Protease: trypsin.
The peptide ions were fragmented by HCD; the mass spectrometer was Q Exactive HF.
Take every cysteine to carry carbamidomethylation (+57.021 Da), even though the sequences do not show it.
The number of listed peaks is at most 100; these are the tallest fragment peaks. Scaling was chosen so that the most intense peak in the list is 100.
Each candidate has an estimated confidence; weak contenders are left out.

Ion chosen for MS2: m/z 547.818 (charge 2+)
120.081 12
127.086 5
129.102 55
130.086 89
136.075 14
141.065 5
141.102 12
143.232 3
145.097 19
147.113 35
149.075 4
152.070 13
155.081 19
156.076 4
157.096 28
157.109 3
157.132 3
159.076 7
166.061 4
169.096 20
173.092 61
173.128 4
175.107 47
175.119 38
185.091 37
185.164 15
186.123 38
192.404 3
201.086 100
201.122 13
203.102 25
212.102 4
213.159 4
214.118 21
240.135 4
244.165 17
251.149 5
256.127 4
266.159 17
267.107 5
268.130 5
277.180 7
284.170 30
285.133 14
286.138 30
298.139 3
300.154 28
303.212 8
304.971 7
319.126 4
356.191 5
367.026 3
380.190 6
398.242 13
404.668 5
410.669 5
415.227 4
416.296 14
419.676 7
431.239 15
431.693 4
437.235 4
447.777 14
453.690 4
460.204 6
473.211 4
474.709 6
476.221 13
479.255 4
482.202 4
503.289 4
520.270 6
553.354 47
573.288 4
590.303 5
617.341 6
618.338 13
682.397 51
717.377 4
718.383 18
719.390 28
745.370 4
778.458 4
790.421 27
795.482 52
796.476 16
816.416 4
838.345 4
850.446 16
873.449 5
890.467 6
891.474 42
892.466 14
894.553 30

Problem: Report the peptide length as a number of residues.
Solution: It contains 9 residues.

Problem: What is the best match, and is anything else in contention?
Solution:
1. AEVLEHLKR, probability 99%

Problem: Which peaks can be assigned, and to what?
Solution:
201.086: b2
173.092: a2
795.482: y6
682.397: y5
553.354: y4
175.119: y1
894.553: y7
300.154: b3
447.777: y7++
416.296: y3
398.242: y6++
303.212: y2
277.180: y4++
380.190: internal LEH
778.458: y6-NH3
503.289: y8-H2O++
479.255: internal VLEH
157.109: y1-H2O
Probably co-isolated: TTTATSVFHK (2+, m/z 546.79): y1 147.113, b2 203.102, y2 284.170, y3 431.239, y5 617.341, y6 718.383, y8 890.467